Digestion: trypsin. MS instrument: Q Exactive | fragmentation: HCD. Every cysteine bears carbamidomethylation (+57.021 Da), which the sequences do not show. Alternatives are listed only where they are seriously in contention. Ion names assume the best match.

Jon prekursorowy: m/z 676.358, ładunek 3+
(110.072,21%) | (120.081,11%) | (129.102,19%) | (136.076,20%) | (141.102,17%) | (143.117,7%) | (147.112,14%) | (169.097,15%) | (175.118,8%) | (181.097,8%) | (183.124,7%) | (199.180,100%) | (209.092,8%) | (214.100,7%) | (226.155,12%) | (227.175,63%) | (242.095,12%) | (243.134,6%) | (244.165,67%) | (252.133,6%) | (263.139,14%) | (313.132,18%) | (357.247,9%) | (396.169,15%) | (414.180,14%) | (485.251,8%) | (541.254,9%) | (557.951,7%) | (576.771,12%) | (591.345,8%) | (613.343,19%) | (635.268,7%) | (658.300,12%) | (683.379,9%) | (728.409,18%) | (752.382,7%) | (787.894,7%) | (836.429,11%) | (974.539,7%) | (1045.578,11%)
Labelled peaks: 147.112 [y1], 244.165 [y2], 357.247 [y3], 591.345 [y5], 728.409 [y6], 974.539 [y8], 1045.578 [y9], 752.382 [y14^2], 787.894 [y15^2], 836.429 [y16^2], 557.951 [y16^3], 227.175 [b2], 129.102 [y1-H2O], 226.155 [y2-H2O], 199.180 [a2], 141.102 [int PA-CO], 169.097 [int PA], 243.134 [int LE], 485.251 [int HAYL], 110.072 [immonium H], 120.081 [immonium F], 136.076 [immonium Y]
Peptide matches:
- LLEPAGGTNEAFVHAYLPK [very high, 99%]
Matched intensity: 70%
Bond coverage: 11 of 18
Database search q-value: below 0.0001
Residues whose order the peaks leave open: G6-E10, F12-V13, A15-Y16